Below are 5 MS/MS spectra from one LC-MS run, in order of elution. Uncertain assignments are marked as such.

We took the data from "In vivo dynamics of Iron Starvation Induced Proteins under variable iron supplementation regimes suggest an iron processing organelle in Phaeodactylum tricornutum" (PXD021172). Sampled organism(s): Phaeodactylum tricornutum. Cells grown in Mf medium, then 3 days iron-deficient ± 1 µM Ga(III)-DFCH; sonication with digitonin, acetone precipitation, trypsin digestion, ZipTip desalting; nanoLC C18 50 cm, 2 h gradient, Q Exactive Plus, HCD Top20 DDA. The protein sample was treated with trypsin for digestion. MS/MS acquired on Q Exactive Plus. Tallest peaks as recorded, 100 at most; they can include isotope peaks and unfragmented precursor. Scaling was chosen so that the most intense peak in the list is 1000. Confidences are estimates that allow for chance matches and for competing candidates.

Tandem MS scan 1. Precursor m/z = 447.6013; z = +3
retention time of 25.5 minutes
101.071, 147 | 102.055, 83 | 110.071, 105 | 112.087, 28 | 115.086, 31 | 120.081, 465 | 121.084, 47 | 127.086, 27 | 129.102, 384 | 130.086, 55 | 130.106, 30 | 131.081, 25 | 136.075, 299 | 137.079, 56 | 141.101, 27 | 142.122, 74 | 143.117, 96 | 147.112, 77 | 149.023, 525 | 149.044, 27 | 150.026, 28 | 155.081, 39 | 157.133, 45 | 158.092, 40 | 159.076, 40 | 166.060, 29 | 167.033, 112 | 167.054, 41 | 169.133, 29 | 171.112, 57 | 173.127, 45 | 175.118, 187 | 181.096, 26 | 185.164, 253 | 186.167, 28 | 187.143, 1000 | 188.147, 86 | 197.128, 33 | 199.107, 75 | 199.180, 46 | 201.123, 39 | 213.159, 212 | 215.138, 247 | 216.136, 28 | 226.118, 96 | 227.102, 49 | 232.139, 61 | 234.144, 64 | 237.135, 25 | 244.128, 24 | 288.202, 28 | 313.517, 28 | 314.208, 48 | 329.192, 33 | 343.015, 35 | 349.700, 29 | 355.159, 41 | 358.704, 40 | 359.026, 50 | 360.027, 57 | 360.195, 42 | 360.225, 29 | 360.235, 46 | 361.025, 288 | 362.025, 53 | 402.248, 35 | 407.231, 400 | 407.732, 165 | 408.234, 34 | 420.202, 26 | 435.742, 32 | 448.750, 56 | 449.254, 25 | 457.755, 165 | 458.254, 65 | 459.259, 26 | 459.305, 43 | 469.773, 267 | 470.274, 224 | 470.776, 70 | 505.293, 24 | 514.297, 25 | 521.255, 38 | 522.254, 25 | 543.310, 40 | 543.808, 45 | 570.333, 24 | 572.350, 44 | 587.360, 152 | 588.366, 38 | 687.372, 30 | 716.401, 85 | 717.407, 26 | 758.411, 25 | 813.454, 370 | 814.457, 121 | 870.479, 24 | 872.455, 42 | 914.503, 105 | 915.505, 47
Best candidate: TIVLTPEQVK(+57.02)R (moderate)
Fragment annotation: imm. Q = 101.071; imm. E = 102.055; imm. R-NH3 = 112.087; y1-NH3 = 158.092; y1 = 175.118; a2 = 187.143; a2 isotope = 188.147; b2-H2O = 197.128; b2 = 215.138; b3 = 314.208; y5-H2O^2 = 349.700; int(PEQ) = 355.159; y5^2 = 358.704; y2 = 360.235; y6^2 = 407.231; y6^2 isotope = 407.732; y6^2 2nd isotope = 408.234; y7^2 = 457.755; y7^2 isotope = 458.254; y3 = 459.305; y8-H2O^2 = 505.293; y8^2 = 514.297; y4-NH3 = 570.333; y4 = 587.360; y4 isotope = 588.366; y5 = 716.401; y5 isotope = 717.407; y6 = 813.454; y6 isotope = 814.457; y7 = 914.503; y7 isotope = 915.505

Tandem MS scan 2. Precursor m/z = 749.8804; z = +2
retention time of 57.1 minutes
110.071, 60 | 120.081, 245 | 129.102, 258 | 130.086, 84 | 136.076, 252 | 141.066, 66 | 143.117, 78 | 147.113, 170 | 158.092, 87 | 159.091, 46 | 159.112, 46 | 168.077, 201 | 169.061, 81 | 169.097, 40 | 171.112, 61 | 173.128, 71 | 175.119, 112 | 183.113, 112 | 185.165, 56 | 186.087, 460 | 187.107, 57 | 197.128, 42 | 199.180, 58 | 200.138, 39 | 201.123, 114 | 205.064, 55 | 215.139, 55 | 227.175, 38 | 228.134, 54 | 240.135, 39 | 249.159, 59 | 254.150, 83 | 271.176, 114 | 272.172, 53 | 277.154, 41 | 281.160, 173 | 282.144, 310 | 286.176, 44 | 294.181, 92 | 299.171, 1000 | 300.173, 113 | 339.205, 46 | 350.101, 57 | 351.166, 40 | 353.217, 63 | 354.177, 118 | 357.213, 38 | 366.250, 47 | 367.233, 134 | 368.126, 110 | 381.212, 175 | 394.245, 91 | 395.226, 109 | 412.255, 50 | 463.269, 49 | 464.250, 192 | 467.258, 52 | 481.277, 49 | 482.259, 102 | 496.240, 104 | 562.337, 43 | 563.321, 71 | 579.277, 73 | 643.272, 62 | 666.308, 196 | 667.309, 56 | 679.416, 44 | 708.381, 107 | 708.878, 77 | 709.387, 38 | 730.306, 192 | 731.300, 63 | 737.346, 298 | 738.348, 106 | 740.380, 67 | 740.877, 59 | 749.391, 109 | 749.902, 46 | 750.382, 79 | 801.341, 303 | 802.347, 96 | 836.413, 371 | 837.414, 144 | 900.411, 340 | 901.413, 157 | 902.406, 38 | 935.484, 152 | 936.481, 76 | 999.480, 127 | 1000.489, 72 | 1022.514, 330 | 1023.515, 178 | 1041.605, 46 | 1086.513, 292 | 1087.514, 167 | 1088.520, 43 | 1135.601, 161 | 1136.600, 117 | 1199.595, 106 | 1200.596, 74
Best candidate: QGLLSVVASM(+15.99)DSFK isolated at M+1 (strong)
Mods: oxidation on M10 | Molecular formula: C65H108N16O22S | Protein match: Acetyl-coa carboxylase (ACC1, B7G7S4) | Protein positions: 1066-1079
Fragment annotation: imm. F = 120.081; y1-H2O = 129.102; y1-NH3 = 130.086; int(GL-CO) = 143.117; y1 = 147.113; a2 = 158.092; int(SV-CO) = 159.112; b2-H2O = 168.077; b2-NH3 = 169.061; int(SV-H2O) = 169.097; int(GL) = 171.112; int(LS-CO) = 173.128; int(LS-H2O) = 183.113; b2 = 186.087; int(SV) = 187.107; int(LL-CO) = 199.180; int(LS) = 201.123; int(LL) = 227.175; a3 = 271.176; y2-NH3 = 277.154; b3-H2O = 281.160; b3-NH3 = 282.144; int(SVV) = 286.176; y2 = 294.181; b3 = 299.171; b3 isotope = 300.173; int(SM(+15.99)D) = 350.101; int(SVVA) = 357.213; y3 = 381.212; b4-H2O = 394.245; b4-NH3 = 395.226; b4 = 412.255; b5-H2O = 481.277; b5-NH3 = 482.259; y4 = 496.240; y5-CH4SO = 579.277; y5 = 643.272; y6-CH4SO = 666.308; y6-CH4SO isotope = 667.309; b7-H2O = 679.416; y6 = 730.306; y7-CH4SO = 737.346; y7-CH4SO isotope = 738.348; precursor-H2O^2 = 740.380; precursor-H2O^2 isotope = 740.877; y7 = 801.341; y7 isotope = 802.347; y8-CH4SO = 836.413; y8-CH4SO isotope = 837.414; y8 = 900.411; y8 isotope = 901.413; y9-CH4SO = 935.484; y9-CH4SO isotope = 936.481; y9 = 999.480; y9 isotope = 1000.489; y10-CH4SO = 1022.514; y10-CH4SO isotope = 1023.515; y10 = 1086.513; y10 isotope = 1087.514; y10 2nd isotope = 1088.520; y11-CH4SO = 1135.601; y11-CH4SO isotope = 1136.600; y11 = 1199.595; y11 isotope = 1200.596

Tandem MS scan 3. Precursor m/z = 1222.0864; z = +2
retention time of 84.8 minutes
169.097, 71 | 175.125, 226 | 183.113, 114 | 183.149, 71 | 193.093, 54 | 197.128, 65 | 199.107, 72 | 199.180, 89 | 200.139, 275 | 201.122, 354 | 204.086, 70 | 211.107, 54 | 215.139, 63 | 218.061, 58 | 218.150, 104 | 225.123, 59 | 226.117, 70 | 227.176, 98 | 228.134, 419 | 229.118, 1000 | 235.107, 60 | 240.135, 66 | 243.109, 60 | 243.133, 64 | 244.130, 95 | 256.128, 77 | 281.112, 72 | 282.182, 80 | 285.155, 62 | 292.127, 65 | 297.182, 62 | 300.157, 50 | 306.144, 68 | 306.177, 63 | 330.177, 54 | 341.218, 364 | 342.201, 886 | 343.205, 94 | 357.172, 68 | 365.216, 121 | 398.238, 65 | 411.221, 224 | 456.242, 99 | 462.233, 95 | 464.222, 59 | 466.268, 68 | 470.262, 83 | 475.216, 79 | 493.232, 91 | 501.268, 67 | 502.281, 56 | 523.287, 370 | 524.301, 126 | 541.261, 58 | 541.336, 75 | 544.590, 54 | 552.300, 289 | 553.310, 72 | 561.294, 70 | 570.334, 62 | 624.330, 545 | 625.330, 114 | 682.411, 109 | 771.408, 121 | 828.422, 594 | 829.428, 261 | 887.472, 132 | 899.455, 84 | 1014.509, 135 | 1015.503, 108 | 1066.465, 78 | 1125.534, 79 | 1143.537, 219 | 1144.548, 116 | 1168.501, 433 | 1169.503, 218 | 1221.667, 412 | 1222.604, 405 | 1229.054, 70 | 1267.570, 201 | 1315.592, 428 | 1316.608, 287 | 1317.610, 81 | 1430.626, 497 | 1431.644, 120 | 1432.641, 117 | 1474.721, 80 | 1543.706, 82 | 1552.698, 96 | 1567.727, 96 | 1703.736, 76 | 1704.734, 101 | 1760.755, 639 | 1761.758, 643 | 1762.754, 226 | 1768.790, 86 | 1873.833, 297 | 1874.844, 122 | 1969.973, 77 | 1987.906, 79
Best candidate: VELLNLGC(+57.02)LDGDEWGFTGTFAK isolated at M+1 (very strong)
Mods: carbamidomethylation on C8 | Molecular formula: C110H164N26O35S | Protein match: Formidase (PHATRDRAFT_54476, B7FYS6) | Protein positions: 90-111
Fragment annotation: int(LL-CO) = 199.180; y2-H2O = 200.139; a2 = 201.122; b2-H2O = 211.107; int(EL-CO) = 215.139; int(GC(+57.02)) = 218.061; y2 = 218.150; int(EL-H2O) = 225.123; int(LL) = 227.176; int(LN) = 228.134; b2 = 229.118; int(EL) = 243.133; int(NLG) = 285.155; int(GFT) = 306.144; int(LLN) = 341.218; b3 = 342.201; b3 isotope = 343.205; y3 = 365.216; int(LNLG) = 398.238; y4 = 466.268; int(ELLN) = 470.262; y5 = 523.287; b5-NH3 = 552.300; y6 = 624.330; y6 isotope = 625.330; b6 = 682.411; y7 = 771.408; y8 = 828.422; y8 isotope = 829.428; b8 = 899.455; y9 = 1014.509; y10-H2O = 1125.534; y10 = 1143.537; y10 isotope = 1144.548; y12 = 1315.592; y13 = 1430.626; y14 = 1543.706; y15 = 1703.736; y15 isotope = 1704.734; y16 = 1760.755; y16 isotope = 1761.758; y16 2nd isotope = 1762.754; y17 = 1873.833; y17 isotope = 1874.844; y18 = 1987.906

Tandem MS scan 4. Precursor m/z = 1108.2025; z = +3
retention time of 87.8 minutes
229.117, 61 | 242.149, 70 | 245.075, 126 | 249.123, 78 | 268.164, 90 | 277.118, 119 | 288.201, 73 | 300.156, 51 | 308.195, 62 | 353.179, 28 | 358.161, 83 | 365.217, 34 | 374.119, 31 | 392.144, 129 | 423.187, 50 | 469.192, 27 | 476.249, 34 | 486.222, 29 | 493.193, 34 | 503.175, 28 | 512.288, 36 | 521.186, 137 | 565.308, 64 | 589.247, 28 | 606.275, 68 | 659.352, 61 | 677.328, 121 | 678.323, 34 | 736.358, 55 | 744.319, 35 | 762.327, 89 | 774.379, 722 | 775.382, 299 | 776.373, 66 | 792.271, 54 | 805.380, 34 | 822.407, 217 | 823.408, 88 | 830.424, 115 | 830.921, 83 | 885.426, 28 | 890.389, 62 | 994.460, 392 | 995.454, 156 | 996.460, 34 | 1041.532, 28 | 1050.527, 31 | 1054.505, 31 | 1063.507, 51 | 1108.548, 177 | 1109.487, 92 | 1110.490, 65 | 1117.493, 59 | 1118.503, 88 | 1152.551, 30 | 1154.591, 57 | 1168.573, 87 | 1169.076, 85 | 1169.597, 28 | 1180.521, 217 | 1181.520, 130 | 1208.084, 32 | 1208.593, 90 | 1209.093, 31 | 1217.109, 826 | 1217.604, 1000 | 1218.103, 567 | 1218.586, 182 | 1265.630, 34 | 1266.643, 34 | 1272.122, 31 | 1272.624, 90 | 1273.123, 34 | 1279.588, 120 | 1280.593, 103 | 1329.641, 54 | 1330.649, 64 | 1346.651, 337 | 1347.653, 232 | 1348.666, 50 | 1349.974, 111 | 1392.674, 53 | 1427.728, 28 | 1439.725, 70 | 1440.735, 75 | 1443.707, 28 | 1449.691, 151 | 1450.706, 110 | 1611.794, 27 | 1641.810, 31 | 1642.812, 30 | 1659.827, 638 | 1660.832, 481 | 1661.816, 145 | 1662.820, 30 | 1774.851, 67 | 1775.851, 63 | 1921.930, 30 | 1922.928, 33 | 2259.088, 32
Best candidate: FEDELGAQPPLGFFDPLGLVADGDQEKFDR (very strong)
Mods: none | Molecular formula: C151H220N36O49
Fragment annotation: int(LGA) = 242.149; int(ED) = 245.075; a2 = 249.123; int(PLG) = 268.164; b2 = 277.118; int(ELG) = 300.156; int(PPL) = 308.195; int(DEL) = 358.161; int(PPLG) = 365.217; int(EDE) = 374.119; b3 = 392.144; a4 = 493.193; b4-H2O = 503.175; int(PPLGF) = 512.288; b4 = 521.186; y4 = 565.308; int(PPLGFF) = 659.352; y5-NH3 = 677.328; b7-H2O = 744.319; b7 = 762.327; y6-NH3 = 805.380; y6 = 822.407; y6 isotope = 823.408; y15^2 = 830.424; y15^2 isotope = 830.921; b8 = 890.389; y8 = 994.460; y19-H2O^2 = 1054.505; y19^2 = 1063.507; y21^2 = 1168.573; y21^2 isotope = 1169.076; y10 = 1180.521; y10 isotope = 1181.520; y22-NH3^2 = 1208.593; y22-NH3^2 isotope = 1209.093; y22^2 = 1217.109; y22^2 isotope = 1217.604; y22^2 2nd isotope = 1218.103; y23-H2O^2 = 1272.122; y23-NH3^2 = 1272.624; y23-NH3^2 isotope = 1273.123; y11 = 1279.588; y11 isotope = 1280.593; y12 = 1392.674; b27^2 = 1443.707; y13 = 1449.691; y13 isotope = 1450.706; y15-H2O = 1641.810; y15-H2O isotope = 1642.812; y15 = 1659.827; y15 isotope = 1660.832; y16 = 1774.851; y16 isotope = 1775.851; y17 = 1921.930; y17 isotope = 1922.928

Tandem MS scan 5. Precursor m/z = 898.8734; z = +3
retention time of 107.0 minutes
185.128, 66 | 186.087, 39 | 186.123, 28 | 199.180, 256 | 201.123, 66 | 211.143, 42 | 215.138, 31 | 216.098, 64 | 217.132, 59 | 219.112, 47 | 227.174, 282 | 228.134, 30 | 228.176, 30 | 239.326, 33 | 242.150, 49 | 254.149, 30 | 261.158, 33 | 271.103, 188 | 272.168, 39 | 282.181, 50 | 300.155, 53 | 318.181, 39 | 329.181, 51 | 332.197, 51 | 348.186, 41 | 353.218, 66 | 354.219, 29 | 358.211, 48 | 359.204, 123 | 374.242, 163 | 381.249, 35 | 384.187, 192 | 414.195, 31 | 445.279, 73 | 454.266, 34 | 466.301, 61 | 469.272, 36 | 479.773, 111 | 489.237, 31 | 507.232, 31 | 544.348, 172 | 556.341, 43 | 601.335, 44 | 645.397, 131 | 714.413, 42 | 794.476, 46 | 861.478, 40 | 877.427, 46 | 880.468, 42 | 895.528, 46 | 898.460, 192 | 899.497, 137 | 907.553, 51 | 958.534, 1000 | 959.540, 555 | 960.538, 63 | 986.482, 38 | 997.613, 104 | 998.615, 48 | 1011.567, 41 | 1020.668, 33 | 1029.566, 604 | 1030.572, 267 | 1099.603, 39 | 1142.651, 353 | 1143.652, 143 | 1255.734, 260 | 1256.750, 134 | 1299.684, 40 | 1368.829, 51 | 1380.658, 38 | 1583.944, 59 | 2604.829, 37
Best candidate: LLFAVTPAIAISQLLLAPFLLESPR isolated at M+1 (very strong)
Mods: none | Molecular formula: C130H213N29O32 | Protein match: Hexose transporter 1 (PTTT1_LOCUS12025, A0A8J9X0L5) | Protein positions: 158-182
Fragment annotation: int(AI) = 185.128; a2 = 199.180; int(VT) = 201.123; int(SQ) = 216.098; int(FA) = 219.112; b2 = 227.174; b2 isotope = 228.176; int(QL) = 242.150; int(LF) = 261.158; y2 = 272.168; int(PAI) = 282.181; int(FAV) = 318.181; int(ISQ) = 329.181; int(LFA) = 332.197; int(PAIA) = 353.218; int(PAIA) isotope = 354.219; int(PFL) = 358.211; y3 = 359.204; b3 = 374.242; b4 = 445.279; int(PAIAI) = 466.301; y8^2 = 479.773; b5 = 544.348; y5 = 601.335; b6 = 645.397; y6 = 714.413; y7 = 861.478; y8 = 958.534; y8 isotope = 959.540; y8 2nd isotope = 960.538; b10 = 997.613; b10 isotope = 998.615; y9-H2O = 1011.567; y9 = 1029.566; y9 isotope = 1030.572; y10 = 1142.651; y10 isotope = 1143.652; y11 = 1255.734; y12 = 1368.829; y14 = 1583.944